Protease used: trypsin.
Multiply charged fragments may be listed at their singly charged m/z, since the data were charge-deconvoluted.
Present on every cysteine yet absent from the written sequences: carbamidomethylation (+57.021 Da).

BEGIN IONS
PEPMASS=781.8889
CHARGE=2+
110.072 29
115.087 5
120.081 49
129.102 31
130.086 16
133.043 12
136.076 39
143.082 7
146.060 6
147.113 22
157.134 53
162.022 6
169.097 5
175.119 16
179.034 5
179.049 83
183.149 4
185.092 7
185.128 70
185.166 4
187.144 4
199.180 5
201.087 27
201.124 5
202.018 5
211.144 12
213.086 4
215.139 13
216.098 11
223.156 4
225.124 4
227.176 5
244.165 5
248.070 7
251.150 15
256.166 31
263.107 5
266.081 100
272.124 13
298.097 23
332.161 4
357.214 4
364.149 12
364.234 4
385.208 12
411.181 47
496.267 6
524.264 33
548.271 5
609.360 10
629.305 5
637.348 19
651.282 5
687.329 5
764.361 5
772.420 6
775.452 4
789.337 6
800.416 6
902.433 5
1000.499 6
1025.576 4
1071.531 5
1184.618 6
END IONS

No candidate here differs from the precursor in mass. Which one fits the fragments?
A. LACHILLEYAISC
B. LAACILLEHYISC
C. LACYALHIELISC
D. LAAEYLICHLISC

The answer is D.

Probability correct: 99%
Matched peaks: 110.072 [H immonium], 115.087 [int AA-CO], 133.043 [C(cam) immonium], 136.076 [Y immonium], 143.082 [int AA], 157.134 [a2+], 179.049 [y1+], 185.128 [b2+], 199.180 [int LI-CO], 201.087 [int AE], 201.124 [int IS], 223.156 [int HL-CO], 227.176 [int LI], 248.070 [y2-H2O+], 251.150 [int HL], 256.166 [b3+], 266.081 [y2+], 272.124 [int AAE], 298.097 [int CH], 357.214 [a4+], 364.149 [int AEY], 364.234 [int HLI], 385.208 [b4+], 411.181 [int ICH], 524.264 [int LICH], 548.271 [b5+], 629.305 [y5+], 789.337 [y6+], 1071.531 [b9+], 1184.618 [b10+]